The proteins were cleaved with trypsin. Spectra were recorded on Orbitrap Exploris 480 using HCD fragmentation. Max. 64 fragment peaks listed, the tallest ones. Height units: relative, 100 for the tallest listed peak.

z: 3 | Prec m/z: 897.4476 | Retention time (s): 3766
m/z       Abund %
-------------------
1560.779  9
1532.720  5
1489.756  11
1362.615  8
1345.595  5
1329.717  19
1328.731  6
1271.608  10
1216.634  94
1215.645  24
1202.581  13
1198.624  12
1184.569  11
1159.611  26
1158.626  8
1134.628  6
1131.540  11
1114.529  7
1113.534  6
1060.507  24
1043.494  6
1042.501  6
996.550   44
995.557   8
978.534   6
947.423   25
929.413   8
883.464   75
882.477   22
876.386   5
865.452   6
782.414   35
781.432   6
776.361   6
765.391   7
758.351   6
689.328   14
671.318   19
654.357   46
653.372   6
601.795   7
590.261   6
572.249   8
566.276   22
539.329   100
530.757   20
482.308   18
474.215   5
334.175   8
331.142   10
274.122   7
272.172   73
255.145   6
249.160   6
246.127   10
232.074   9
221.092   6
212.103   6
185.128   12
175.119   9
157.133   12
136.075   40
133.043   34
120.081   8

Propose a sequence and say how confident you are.
ALSC[+57.0215]GTVSGNLAAC[+57.0215]IGYLTQNGPLPR 0.99

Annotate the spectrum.
133.043 (immonium C(cam)); 136.075 (immonium Y); 157.133 (a2+); 175.119 (y1+); 185.128 (b2+); 221.092 (internal GY); 232.074 (internal AC[+57.0215]); 246.127 (internal C[+57.0215]I-CO); 255.145 (y2-NH3+); 272.172 (y2+); 274.122 (internal C[+57.0215]I); 331.142 (internal C[+57.0215]IG); 334.175 (internal IGY); 482.308 (y4+); 539.329 (y5+); 572.249 (b6-H2O+); 590.261 (b6+); 653.372 (y6+); 671.318 (b7-H2O+); 689.328 (b7+); 758.351 (b8-H2O+); 776.361 (b8+); 781.432 (y7+); 865.452 (y8-NH3+); 882.477 (y8+); 929.413 (b10-H2O+); 947.423 (b10+); 978.534 (y9-NH3+); 995.557 (y9+); 1042.501 (b11-H2O+); 1060.507 (b11+); 1113.534 (b12-H2O+); 1114.529 (b12-H2O+ M+1); 1131.540 (b12+); 1158.626 (y10+); 1184.569 (b13-H2O+); 1198.624 (y11-NH3+); 1202.581 (b13+); 1215.645 (y11+); 1328.731 (y12+); 1345.595 (b14-NH3+); 1362.615 (b14+); 1532.720 (b16+)